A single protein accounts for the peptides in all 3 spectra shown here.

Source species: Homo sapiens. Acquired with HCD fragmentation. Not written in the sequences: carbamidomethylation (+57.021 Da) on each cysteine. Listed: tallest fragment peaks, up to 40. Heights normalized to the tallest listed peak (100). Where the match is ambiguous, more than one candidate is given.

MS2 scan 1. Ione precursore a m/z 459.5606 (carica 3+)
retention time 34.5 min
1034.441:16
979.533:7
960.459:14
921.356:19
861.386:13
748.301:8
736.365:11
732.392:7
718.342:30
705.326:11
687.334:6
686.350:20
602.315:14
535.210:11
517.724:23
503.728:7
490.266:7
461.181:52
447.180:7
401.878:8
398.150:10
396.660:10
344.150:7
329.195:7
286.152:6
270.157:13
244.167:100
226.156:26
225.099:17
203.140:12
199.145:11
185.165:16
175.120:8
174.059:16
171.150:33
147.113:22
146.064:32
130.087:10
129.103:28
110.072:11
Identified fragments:
110.072 immonium H
129.103 y(1)-H2O
130.087 y(1)-NH3
146.064 a(1)
147.113 y(1)
174.059 b(1)
225.099 int SH
226.156 y(2)-H2O
244.167 y(2)
396.660 b(6)++
398.150 b(3)
401.878 y(10)+++
461.181 b(7)++
490.266 y(8)++
517.724 b(8)++
535.210 b(4)
602.315 y(10)++
921.356 b(7)
979.533 y(8)
1034.441 b(8)
Rank 1: (+42.01)-MSHHQEELVPK
Conf.: high

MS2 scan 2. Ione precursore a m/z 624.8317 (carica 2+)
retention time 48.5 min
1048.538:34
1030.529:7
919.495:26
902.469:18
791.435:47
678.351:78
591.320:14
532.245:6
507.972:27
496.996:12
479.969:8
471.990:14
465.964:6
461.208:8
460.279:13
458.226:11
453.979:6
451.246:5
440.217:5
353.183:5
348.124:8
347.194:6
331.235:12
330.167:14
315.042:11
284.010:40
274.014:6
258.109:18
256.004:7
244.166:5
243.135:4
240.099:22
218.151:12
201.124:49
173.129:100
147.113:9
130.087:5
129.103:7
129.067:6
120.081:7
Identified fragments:
129.103 y(1)-H2O
130.087 y(1)-NH3
147.113 y(1)
173.129 a(2)
201.124 b(2)
218.151 y(2)
240.099 int EQ-H2O
243.135 int LE
258.109 int EQ
330.167 b(3)
331.235 y(3)
348.124 int SME
440.217 b(4)-H2O
451.246 y(8)-H2O++
458.226 b(4)
460.279 y(4)
461.208 int ISME
591.320 y(5)
678.351 y(6)
791.435 y(7)
902.469 y(8)-NH3
919.495 y(8)
1030.529 y(9)-H2O
1048.538 y(9)
Rank 1: SLEQISMELAK
Conf.: high

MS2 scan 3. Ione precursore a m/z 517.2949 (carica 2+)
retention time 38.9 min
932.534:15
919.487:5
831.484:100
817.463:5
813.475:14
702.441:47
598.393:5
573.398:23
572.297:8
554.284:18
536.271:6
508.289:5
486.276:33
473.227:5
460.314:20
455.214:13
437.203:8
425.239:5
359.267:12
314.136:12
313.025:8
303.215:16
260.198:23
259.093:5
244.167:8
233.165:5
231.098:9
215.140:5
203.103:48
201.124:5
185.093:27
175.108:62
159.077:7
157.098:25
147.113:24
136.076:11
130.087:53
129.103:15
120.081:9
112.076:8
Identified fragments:
129.103 y(1)-H2O
130.087 y(1)-NH3
147.113 y(1)
175.108 a(2)
185.093 b(2)-H2O
201.124 int TV
203.103 b(2)
215.140 int LT
231.098 int TE
259.093 int EE
260.198 y(2)
314.136 b(3)-H2O
359.267 y(3)
460.314 y(4)
473.227 int TEEL
508.289 parent-H2O++
573.398 y(5)
702.441 y(6)
813.475 y(7)-H2O
831.484 y(7)
932.534 y(8)
Rank 1: TTEELTVIK
Conf.: high

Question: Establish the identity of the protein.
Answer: Solute carrier family 2, facilitated glucose transporter member 12 (SLC2A12, Q8TD20).

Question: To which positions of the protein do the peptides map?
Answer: TTEELTVIK (246-254), SLEQISMELAK (556-566), MSHHQEELVPK (577-587).

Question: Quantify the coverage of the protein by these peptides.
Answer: The peptides include 31 of the 617 residues of the protein (5%).